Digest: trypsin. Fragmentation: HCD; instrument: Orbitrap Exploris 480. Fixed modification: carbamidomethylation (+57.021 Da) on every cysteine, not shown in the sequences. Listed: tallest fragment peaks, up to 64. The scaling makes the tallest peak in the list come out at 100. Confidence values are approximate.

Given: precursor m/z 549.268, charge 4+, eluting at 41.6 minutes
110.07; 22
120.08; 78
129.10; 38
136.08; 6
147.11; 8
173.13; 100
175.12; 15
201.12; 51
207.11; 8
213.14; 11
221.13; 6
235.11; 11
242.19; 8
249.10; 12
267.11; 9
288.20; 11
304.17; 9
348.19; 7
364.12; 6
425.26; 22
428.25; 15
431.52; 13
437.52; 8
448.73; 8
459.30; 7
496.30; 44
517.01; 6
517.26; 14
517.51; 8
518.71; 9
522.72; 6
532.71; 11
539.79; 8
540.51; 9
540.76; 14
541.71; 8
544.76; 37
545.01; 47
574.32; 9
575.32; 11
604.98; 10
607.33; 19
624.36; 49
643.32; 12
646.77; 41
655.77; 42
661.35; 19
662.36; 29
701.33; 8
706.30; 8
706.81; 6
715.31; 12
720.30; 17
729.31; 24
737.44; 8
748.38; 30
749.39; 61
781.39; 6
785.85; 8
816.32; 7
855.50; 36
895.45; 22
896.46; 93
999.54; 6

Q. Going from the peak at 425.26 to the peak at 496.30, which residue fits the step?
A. Subtraction gives 71.04, which matches the residue mass of alanine (A) (71.04).

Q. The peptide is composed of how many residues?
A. 17 residues in total.

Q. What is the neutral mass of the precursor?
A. 2193.043 Da. Working: subtract the proton mass 1.00728 from the m/z, then multiply by 4.

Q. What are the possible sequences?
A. EHDYRDEHLDFIQAHLR
Probability: 0.99
Not ruled out: none found

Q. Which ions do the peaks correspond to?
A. 120.08 (immonium F), 624.36 (y5), 545.01 (precursor-NH3^4), 496.30 (y4), 655.77 (b10^2), 646.77 (b10-H2O^2), 544.76 (precursor-H2O^4), 729.31 (b11^2), 425.26 (y3), 110.07 (immonium H), 607.33 (y5-NH3), 720.30 (b11-H2O^2), 175.12 (y1), 517.26 (y16^4 13C), 643.32 (y15^3), 249.10 (b2-H2O), 288.20 (y2), 532.71 (b8-H2O^2), 213.14 (y3^2), 604.98 (y14^3), 267.11 (b2), 304.17 (y5-NH3^2), 737.44 (y6), 517.51 (y16^4 13C2), 785.85 (b12^2), 437.52 (b10^3), 541.71 (b8^2), 816.32 (b6), 999.54 (y8), 364.12 (b3-H2O), 517.01 (y16^4), 136.08 (immonium Y)